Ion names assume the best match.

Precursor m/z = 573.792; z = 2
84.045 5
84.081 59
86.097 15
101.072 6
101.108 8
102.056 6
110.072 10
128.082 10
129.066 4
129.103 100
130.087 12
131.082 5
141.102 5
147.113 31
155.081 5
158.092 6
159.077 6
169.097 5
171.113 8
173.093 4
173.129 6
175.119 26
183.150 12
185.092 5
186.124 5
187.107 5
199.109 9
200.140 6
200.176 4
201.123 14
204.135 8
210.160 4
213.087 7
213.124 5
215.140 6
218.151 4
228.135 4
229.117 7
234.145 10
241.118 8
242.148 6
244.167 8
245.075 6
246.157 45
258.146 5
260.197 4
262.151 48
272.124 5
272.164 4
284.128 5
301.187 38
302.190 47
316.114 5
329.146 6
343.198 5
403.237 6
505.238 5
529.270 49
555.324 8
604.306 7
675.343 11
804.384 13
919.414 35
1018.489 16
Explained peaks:
175.119 y1 +R
262.151 y2 +S
505.238 y4 +QD
604.306 y5 +V
675.343 y6 +A
804.384 y7 +E
919.414 y8 +D
1018.489 y9 +V
343.198 b3 +KVD
158.092 y1-NH3
210.160 b2-H2O
101.108 a1
200.176 a2
316.114 internal DEA
84.045 Imm-E-H2O
84.081 Imm-K-NH3
101.072 Imm-Q
102.056 Imm-E
Sequence: KVDEAVQDSR - 0.99
Intensity explained: 32%
Bond coverage: 8 of 9
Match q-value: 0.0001
From protein: SH3 domain-containing protein (CELE_F49E2.2, A6ZJ46)
Taxon: Caenorhabditis elegans
Observed mass: 1145.569 Da
Residues the ladder does not order: Q7-D8

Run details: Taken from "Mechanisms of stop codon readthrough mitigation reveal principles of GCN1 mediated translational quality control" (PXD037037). Species in the dataset: Caenorhabditis elegans and Homo sapiens. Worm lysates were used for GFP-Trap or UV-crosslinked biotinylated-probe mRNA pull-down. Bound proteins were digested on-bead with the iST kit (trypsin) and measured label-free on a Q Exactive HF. Proteins were proteolysed with trypsin. Fragmentation: HCD; instrument: Q Exactive HF.